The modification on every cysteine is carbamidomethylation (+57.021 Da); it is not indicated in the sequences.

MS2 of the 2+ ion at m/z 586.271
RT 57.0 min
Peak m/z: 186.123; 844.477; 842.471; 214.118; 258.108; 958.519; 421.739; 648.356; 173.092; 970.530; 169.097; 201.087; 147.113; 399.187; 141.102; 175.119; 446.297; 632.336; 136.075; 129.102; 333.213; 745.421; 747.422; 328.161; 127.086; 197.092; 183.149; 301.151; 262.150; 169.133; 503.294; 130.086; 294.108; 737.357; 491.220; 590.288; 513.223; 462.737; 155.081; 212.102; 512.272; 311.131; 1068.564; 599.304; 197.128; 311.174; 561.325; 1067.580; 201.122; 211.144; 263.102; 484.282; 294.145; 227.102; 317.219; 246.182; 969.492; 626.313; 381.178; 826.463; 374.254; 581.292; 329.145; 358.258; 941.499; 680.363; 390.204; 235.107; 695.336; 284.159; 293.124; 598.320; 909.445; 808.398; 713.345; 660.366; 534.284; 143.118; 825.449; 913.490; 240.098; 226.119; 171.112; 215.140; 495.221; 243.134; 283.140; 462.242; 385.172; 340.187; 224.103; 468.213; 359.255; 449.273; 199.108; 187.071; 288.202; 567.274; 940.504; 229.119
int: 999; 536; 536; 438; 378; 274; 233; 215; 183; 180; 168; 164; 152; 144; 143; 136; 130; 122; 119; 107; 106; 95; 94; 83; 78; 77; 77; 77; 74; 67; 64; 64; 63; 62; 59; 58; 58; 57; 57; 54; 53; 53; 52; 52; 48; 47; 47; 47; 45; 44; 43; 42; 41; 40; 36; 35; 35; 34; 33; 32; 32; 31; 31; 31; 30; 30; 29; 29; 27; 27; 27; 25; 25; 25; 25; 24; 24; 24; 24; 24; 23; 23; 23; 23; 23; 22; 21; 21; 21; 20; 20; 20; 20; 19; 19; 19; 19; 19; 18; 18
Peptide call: FDTAFVGGDSR [90%]
Theoretical neutral mass: 1170.5306 Da | Backbone bonds with an ion: 7 of 10 | Source protein: 2-C-methyl-D-erythritol 4-phosphate cytidylyltransferase (ispD, Q1LLZ3) | Location: 104-114 | Observed mass: 1170.527 Da
Peaks accounted for:
175.119  y1
235.107  a2
262.150  y2
263.102  b2
491.220  y5
590.288  y6
737.357  y7
808.398  y8
909.445  y9
Probably co-isolated: NVNPVSDISVK (2+, m/z 586.32): y1 147.113, b2 214.118, y2 246.182, b3 328.161, y3 333.213, y4 446.297, y5 561.325, y6 648.356, y7 747.422, y8 844.477, y9 958.519

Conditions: Material from Cupriavidus metallidurans CH34 was analysed. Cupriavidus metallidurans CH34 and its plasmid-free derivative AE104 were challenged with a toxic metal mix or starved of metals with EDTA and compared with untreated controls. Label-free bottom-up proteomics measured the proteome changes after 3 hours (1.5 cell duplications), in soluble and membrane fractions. Conditions of this sample: medium: Tris-buffered mineral salt medium with sodium gluconate. Proteins were proteolysed with trypsin. Tandem mass spectra were obtained on Orbitrap Exploris 480 by means of HCD fragmentation.